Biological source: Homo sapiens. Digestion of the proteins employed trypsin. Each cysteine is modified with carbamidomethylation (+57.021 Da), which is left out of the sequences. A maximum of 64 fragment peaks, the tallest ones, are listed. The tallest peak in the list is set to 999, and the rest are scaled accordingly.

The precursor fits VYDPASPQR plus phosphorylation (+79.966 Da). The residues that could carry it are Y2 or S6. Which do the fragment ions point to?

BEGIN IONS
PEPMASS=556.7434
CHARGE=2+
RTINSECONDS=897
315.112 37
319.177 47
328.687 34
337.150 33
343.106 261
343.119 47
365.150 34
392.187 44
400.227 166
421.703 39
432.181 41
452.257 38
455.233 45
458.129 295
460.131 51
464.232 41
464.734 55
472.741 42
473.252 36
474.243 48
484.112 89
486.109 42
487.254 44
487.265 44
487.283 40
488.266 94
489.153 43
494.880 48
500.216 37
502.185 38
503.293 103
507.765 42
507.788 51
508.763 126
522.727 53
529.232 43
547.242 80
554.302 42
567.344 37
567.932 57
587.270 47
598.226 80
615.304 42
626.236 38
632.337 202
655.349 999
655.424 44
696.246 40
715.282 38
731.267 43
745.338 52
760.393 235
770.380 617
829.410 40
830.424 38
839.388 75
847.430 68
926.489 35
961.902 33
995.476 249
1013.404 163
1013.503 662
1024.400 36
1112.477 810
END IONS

The modification resides on Y2; written in full, VY(+79.97)DPASPQR. Y2, not S6, is consistent with b3 at 458.129, y6 at 655.349 and y7 at 770.380.

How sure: very high, 99%
Assignments: 315.112 a2 | 319.177 y6-H2O^2 | 343.106 b2 | 400.227 y3 | 458.129 b3 | 487.265 y4 | 655.349 y6 | 770.380 y7 | 1013.404 y8 | 1112.477 parent